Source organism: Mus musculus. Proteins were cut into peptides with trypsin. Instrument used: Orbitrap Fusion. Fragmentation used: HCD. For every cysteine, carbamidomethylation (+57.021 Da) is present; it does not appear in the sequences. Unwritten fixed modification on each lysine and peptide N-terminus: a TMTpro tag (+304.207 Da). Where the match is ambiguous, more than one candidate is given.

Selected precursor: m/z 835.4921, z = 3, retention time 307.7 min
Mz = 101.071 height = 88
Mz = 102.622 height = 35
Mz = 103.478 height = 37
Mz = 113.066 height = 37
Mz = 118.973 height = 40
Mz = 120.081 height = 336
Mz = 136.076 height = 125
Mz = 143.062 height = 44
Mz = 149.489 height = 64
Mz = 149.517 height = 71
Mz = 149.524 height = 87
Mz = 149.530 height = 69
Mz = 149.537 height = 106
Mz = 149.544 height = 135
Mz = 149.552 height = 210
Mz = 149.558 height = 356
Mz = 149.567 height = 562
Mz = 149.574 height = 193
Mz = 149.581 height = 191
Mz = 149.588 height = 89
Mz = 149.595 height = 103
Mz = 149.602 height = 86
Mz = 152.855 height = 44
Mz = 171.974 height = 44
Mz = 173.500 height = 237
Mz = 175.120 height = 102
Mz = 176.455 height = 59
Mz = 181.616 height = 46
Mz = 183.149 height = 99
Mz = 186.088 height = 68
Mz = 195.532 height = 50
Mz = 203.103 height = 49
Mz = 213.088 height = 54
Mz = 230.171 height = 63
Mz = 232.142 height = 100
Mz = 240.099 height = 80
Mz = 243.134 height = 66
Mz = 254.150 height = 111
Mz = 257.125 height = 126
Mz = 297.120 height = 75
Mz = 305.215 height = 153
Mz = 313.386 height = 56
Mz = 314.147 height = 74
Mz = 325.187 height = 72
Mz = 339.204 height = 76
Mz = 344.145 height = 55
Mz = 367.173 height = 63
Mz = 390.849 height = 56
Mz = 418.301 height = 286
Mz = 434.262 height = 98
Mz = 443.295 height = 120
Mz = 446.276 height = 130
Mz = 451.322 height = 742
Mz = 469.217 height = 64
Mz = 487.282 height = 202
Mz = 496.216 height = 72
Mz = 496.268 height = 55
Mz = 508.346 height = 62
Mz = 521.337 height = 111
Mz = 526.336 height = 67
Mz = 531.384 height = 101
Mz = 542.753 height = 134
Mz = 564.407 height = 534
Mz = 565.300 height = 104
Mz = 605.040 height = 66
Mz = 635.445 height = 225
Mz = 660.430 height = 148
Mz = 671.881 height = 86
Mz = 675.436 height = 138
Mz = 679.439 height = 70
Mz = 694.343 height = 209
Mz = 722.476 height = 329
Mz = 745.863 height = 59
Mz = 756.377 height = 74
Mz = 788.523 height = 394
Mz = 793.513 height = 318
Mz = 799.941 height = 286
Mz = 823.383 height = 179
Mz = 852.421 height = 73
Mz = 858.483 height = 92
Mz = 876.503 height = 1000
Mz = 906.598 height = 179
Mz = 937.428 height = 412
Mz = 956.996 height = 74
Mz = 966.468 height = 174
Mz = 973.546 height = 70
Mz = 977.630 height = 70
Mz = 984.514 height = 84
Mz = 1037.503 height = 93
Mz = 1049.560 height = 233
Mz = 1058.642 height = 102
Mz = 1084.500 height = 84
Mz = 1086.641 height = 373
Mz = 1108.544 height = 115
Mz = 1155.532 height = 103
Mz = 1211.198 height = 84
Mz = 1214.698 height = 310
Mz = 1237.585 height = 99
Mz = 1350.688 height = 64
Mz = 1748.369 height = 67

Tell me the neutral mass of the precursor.
Mass (neutral) 2503.454 Da, computed as (m/z − 1.00728) × 3.

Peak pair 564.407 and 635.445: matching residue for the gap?
The residue mass of alanine (A) is 71.037, which matches the gap of 71.038.

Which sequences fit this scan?
ILETDPLQQGQALASALK
Estimated probability: 0.99
Other possibilities: none in contention

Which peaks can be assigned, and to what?
101.071 → imm Q
257.125 → internal-GQA
305.215 → tag ion
314.147 → internal-QQG
339.204 → internal-PLQ
418.301 → b1
451.322 → y1
531.384 → b2
564.407 → y2
635.445 → y3
660.430 → b3
722.476 → y4
793.513 → y5
876.503 → b5
906.598 → y6
977.630 → y7
1058.642 → a7
1086.641 → b7
1214.698 → b8
Another precursor seems to contribute: EMEENFALEAANYEDTIGR (3+), giving y1 175.120, y2 232.142, y4 446.276, b2 565.300, b3 694.343, b4 823.383, b5 937.428, b6 1084.500, b7 1155.532